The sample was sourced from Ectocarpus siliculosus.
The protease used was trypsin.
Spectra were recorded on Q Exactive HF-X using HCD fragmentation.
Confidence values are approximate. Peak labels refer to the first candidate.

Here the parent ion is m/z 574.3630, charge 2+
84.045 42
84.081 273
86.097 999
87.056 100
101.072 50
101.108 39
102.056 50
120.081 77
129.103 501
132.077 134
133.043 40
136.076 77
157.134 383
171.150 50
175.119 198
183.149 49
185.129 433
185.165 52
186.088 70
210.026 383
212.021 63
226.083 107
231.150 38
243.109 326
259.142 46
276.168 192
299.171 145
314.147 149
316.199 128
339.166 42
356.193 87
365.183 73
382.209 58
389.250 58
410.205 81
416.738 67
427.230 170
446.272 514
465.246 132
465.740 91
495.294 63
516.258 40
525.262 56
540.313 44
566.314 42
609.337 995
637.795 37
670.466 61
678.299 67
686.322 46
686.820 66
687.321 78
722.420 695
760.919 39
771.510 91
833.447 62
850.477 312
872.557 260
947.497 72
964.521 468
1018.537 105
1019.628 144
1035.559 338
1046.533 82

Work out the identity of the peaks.
84.08 -> imm. K-NH3, 86.10 -> imm. L/I, 101.11 -> a1, 120.08 -> imm. F, 175.12 -> y1, 259.14 -> b2-NH3, 276.17 -> b2, 670.47 -> y6, 771.51 -> y7, 872.56 -> y8, 1019.63 -> y9

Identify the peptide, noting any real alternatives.
KFTTAIVVLR [almost certain]
Probably co-isolated: IANQLYGLTR (2+), giving 185.13 -> b2, 299.17 -> b3, 389.25 -> y3, 427.23 -> b4, 446.27 -> y4, 540.31 -> b5, 609.34 -> y5, 722.42 -> y6, 850.48 -> y7, 964.52 -> y8, 1035.56 -> y9